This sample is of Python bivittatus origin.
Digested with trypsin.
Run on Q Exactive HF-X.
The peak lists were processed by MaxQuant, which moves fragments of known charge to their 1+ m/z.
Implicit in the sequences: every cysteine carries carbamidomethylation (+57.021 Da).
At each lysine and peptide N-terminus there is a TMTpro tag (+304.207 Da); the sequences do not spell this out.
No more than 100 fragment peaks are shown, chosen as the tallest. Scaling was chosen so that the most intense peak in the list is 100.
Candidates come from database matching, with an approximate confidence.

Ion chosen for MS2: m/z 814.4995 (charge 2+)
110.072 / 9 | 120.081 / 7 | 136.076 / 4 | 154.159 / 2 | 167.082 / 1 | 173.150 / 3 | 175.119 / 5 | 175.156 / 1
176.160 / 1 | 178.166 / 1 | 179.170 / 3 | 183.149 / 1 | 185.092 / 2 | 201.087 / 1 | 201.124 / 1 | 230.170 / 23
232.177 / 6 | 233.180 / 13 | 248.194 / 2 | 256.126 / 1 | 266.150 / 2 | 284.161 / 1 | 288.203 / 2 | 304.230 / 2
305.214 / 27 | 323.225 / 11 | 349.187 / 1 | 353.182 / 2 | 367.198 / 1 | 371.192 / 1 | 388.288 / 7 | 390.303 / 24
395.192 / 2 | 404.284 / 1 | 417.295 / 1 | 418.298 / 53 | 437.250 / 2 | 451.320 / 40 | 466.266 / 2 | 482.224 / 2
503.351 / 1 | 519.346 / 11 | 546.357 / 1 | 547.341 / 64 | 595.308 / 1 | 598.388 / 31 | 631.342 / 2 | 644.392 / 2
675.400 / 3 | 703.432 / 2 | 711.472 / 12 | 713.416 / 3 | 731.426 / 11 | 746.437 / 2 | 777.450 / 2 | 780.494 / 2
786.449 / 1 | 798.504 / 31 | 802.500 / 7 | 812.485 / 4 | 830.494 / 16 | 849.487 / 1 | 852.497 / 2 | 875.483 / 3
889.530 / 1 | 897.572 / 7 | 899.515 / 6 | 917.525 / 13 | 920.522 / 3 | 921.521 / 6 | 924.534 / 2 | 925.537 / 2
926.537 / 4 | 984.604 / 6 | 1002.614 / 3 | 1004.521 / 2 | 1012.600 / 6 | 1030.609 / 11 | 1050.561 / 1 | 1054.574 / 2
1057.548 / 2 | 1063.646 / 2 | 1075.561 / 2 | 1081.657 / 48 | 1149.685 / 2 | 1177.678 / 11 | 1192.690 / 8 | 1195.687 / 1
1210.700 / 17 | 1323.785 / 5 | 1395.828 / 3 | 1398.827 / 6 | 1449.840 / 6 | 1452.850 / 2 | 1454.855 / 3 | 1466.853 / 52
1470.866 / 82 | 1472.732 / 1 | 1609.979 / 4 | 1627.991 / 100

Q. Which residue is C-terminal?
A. That is lysine (K).

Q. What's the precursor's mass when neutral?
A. It comes to 1626.984 Da, via (m/z − 1.00728) × 2.

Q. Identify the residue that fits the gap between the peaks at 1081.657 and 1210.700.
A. The interval measures 129.043 and matches glutamate (E), residue mass 129.043.

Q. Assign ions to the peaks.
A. 451.320 -> y1+ +K, 598.388 -> y2+ +F, 711.472 -> y3+ +L, 798.504 -> y4+ +S, 897.572 -> y5+ +V, 984.604 -> y6+ +S, 1081.657 -> y7+ +P, 1210.700 -> y8+ +E, 418.298 -> b1+ +I, 547.341 -> b2+ +E, 644.392 -> b3+ +P, 731.426 -> b4+ +S, 830.494 -> b5+ +V, 917.525 -> b6+ +S, 1030.609 -> b7+ +L, 1177.678 -> b8+ +F, 780.494 -> y4-H2O+, 1063.646 -> y7-H2O+, 1192.690 -> y8-H2O+, 713.416 -> b4-H2O+, 812.485 -> b5-H2O+, 899.515 -> b6-H2O+, 1012.600 -> b7-H2O+, 390.303 -> a1+, 519.346 -> a2+, 703.432 -> a4+, 802.500 -> a5+, 889.530 -> a6+, 1002.614 -> a7+, 1149.685 -> a8+, 1627.991 -> precursor+, 167.082 -> int(PS-H2O), 185.092 -> int(PS), 201.124 -> int(SL), 266.150 -> int(PSV-H2O), 284.161 -> int(PSV), 371.192 -> int(PSVS), 631.342 -> int(PSVSLF), 120.081 -> imm(F), 305.214 -> whole tag

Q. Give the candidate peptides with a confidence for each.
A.
- IEPSVSLFK - secure